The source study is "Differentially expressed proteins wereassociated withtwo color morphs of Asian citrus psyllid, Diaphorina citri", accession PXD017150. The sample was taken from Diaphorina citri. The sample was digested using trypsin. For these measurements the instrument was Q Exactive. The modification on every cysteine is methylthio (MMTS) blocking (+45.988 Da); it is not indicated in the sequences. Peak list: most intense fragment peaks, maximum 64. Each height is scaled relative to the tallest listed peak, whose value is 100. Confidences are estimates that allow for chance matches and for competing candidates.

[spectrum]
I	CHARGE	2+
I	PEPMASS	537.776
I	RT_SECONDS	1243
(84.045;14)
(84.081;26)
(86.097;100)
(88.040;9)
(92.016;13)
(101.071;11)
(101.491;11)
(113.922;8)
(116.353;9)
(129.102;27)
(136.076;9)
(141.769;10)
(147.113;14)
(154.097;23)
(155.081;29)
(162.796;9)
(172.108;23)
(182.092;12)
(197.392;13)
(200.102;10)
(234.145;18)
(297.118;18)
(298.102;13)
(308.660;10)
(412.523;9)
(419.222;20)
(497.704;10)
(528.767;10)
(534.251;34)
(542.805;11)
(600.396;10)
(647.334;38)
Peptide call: QADLLDANSK
Confidence: 99%
Formula: C44H75N13O18
Calculated monoisotopic mass: 1073.5353 Da
Matched intensity: 69%
Backbone bonds with an ion: 6 of 9
Source protein: Delta-1-pyrroline-5-carboxylate synthase (LOC103511889, A0A3Q0J2Y8)
Protein positions: 508-517
Precursor neutral mass: 1073.537 Da
Order not fixed by the main ion series: Q1-A2, D3-L4, A7-N8
Ion assignments:
- y1, 147.11
- y2, 234.15
- y4, 419.22
- y5, 534.25
- y6, 647.33
- b2, 200.10
- y1-18, 129.10
- b2-18, 182.09
- b3-18, 297.12
- b3-17, 298.10
- a1, 101.07
- a2, 172.11
- precursor-18(2+), 528.77
- immonium Q-17, 84.05
- immonium K-17, 84.08
- immonium L/I, 86.10
- immonium D, 88.04